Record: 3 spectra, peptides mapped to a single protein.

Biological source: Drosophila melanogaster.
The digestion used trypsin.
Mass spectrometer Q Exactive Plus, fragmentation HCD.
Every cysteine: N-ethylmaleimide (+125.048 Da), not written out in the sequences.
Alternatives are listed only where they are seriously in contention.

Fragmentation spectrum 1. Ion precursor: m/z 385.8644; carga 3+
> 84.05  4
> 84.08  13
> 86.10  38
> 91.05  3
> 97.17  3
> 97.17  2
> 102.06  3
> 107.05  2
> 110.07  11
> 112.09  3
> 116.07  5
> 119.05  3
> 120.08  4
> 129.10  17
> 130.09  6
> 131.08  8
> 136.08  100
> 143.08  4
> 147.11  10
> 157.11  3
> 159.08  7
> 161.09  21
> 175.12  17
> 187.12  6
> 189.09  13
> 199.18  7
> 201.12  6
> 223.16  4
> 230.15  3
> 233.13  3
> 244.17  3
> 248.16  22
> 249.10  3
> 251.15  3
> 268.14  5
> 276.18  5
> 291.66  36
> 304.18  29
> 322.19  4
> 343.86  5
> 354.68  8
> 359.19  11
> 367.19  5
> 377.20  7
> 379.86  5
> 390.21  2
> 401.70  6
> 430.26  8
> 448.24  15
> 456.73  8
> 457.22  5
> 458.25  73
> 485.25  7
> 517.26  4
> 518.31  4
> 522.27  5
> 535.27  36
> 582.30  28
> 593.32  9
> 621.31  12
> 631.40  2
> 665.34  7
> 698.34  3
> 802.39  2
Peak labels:
147.11,y1
248.16,y2
377.20,y3
448.24,y4
535.27,y5
268.14,y5^2
698.34,y6
304.18,b2
201.12,b3^2
458.25,b4
621.31,b5
354.68,b6^2
129.10,y1-H2O
130.09,y1-NH3
230.15,y2-H2O
116.07,y2-NH3^2
359.19,y3-H2O
517.26,y5-H2O
276.18,a2
430.26,a4
593.32,a5
379.86,precursor-H2O^3
131.08,internal SA-CO
159.08,internal SA
84.05,Imm-E-H2O
84.08,Imm-K-NH3
102.06,Imm-E
112.09,Imm-R-NH3
120.08,Imm-F
136.08,Imm-Y
Ranking: {"RFPGYSAETK": "very high, 99%"}

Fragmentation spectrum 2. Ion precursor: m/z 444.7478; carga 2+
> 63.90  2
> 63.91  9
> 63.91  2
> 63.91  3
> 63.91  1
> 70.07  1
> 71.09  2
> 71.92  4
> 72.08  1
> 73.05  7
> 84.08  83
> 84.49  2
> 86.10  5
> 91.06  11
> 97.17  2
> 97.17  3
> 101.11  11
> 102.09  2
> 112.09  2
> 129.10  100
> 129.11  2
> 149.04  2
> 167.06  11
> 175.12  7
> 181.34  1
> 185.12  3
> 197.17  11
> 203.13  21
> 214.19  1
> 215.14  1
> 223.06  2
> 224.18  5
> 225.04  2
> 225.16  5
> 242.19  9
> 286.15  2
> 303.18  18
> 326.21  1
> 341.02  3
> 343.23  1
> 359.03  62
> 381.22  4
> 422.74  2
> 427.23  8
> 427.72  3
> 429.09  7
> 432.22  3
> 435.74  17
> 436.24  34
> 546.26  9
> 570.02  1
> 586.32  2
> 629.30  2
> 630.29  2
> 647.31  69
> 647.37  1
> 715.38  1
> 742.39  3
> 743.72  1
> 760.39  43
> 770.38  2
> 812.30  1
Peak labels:
175.12,y1
303.18,y2
432.22,y3
546.26,y4
647.31,y5
760.39,y6
242.19,b2
343.23,b3
586.32,b5
286.15,y2-NH3
629.30,y5-H2O
630.29,y5-NH3
742.39,y6-H2O
224.18,b2-H2O
225.16,b2-NH3
326.21,b3-NH3
101.11,a1
214.19,a2
435.74,precursor-H2O^2
436.24,precursor-NH3^2
84.08,Imm-K-NH3
86.10,Imm-L/I
112.09,Imm-R-NH3
Ranking: {"KLTNEQR": "very high, 99%"}

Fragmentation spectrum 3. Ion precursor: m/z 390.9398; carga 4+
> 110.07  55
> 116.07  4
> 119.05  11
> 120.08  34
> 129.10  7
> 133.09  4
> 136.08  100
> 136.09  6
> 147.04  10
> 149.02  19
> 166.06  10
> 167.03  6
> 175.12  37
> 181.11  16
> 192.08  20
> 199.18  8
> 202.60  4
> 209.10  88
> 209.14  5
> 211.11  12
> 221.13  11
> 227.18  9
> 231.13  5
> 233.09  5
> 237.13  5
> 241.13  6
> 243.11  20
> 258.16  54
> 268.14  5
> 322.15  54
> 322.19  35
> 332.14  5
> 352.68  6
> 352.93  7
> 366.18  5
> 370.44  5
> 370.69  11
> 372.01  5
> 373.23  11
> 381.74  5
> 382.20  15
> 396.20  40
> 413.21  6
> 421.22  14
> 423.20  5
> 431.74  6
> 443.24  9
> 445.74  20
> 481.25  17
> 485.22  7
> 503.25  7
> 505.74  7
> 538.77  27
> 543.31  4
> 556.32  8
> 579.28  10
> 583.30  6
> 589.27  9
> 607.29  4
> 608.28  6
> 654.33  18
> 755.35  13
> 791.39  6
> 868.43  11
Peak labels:
175.12,y1
322.15,y2
485.22,y3
243.11,y3^2
209.10,b2
322.19,b3
654.33,b6
791.39,b7
396.20,b7^2
445.74,b8^2
481.25,b9^2
538.77,b10^2
258.16,y2-CH4SO
421.22,y3-CH4SO
211.11,y3-CH4SO^2
607.29,y5-CH4SO
181.11,a2
209.14,internal HV-CO
237.13,internal HV
423.20,internal HVAD
110.07,Imm-H
120.08,Imm-F
136.08,Imm-Y
Ranking: {"AHIFGQHVADYM(+15.99)R": "very high, 99%"}

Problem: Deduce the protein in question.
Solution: Large ribosomal subunit protein uL18 (RpL5, Q9W5R8).

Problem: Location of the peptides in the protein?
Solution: RFPGYSAETK (179-188), AHIFGQHVADYMR (197-209), KLTNEQR (272-278).

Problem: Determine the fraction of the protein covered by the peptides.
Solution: Coverage by residue: 30 of 299 (10%).